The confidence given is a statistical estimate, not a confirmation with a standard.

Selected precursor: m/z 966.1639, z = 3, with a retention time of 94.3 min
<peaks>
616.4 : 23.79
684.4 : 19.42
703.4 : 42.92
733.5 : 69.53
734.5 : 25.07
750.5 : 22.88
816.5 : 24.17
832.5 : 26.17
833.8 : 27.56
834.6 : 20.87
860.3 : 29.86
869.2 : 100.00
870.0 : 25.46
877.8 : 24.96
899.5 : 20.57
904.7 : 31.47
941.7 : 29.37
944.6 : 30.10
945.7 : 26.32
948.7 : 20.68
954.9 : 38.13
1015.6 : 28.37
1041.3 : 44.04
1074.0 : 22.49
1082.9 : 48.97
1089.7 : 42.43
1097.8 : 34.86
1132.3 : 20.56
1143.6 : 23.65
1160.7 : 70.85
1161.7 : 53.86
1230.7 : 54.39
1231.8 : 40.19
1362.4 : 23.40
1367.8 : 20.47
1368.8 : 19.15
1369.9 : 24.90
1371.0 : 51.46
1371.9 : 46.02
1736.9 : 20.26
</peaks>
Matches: {"[+304.2071]-LSLDVEQAPSGQHSQAQLSGQQQR": "secure"}
Modifications: a TMTpro tag on the N-terminus
Bond coverage: 12 of 23
Protein match: DNA-directed RNA polymerase, mitochondrial (POLRMT, O00411)
Residues: 202-225
Species: Homo sapiens
Order taken from the database: L1-D4, E6-Q7, P9-Q12, G20-R24
Peak annotations: 869.2: y16(2+), 1160.7: b8, 733.5: b4, 1230.7: y11, 1161.7: b8 iso1, 1082.9: y20(2+), 1041.3: b17(2+), 703.4: y6, 1089.7: b7, 1231.8: y11 iso1, 1097.8: b18(2+), 904.7: y17(2+), 944.6: y8, 941.7: b15(2+), 1015.6: y9, 833.8: b13(2+), 832.5: b5, 734.5: b4 iso1, 877.8: b14(2+), 816.5: y7, 616.4: y5, 1143.6: y10, 1132.3: b19-H2O(2+), 1367.8: y12, 1736.9: y16, 684.4: y12(2+), 1368.8: y12 iso1

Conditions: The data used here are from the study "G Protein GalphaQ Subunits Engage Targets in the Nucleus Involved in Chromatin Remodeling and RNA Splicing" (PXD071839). Material from Homo sapiens was analysed. Conditions of this sample: strain: HEK293A; material: cells; extract: streptavidin pulldown of biotinylated proteins; multiplexed conditions: Galphaq(Q209L)-TurboID, Galphaq(wild type)-TurboID, TurboID-CaaX control. Enzymatic digestion was performed using trypsin. The peptide ions were fragmented by CID; the mass spectrometer was Orbitrap Fusion. Low-resolution MS/MS; allow 0.5 m/z on fragment masses.